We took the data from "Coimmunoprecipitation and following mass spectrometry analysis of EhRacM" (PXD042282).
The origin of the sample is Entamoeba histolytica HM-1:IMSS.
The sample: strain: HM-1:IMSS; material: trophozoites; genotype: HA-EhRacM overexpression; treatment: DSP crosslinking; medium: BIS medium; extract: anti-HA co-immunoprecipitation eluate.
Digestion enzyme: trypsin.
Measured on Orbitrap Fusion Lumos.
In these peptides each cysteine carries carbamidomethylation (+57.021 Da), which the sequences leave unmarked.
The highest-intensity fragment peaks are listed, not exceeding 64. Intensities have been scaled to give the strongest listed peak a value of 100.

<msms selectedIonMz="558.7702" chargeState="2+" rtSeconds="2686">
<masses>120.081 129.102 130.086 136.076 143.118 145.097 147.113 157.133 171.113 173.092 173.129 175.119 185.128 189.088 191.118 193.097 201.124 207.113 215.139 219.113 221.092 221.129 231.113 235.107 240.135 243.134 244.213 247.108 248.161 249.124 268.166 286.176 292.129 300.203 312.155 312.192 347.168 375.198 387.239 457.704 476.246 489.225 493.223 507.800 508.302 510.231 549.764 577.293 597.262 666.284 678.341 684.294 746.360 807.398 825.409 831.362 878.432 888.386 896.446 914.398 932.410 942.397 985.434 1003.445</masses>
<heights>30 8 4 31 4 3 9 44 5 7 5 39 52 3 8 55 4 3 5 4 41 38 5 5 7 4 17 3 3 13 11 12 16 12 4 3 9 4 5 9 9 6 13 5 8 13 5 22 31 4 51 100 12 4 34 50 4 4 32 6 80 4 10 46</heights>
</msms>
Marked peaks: 175.12: y1 +R, 347.17: y3 +GD, 510.23: y4 +Y, 597.26: y5 +S, 684.29: y6 +S, 831.36: y7 +F, 932.41: y8 +T, 1003.45: y9 +A, 185.13: b2 +IA, 286.18: b3 +T, 666.28: y6-H2O, 914.40: y8-H2O, 457.70: y8-H2O(2+), 985.43: y9-H2O, 493.22: y9-H2O(2+), 268.17: b3-H2O, 157.13: a2, 549.76: p-H2O(2+), 145.10: internal AT-CO, 173.09: internal AT, 207.11: internal FS-CO, 221.13: internal TF-CO, 231.11: internal TF-H2O, 235.11: internal FS, 249.12: internal TF, 120.08: imm F, 136.08: imm Y
Likeliest peptide: IATFSSYGDR
Assignment confidence: 0.99
Calculated monoisotopic mass: 1115.5247 Da
Precursor mass error: +1.0 ppm
Bonds covered: 8 of 9
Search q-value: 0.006
Observed mass: 1115.526 Da
Order taken from the database: G8-D9
Probably mixed in: GYAFTTTAER [z=2] - 221.09: b2, 292.13: b3, 375.20: y3, 476.25: y4, 577.29: y5, 678.34: y6, 825.41: y7, 896.45: y8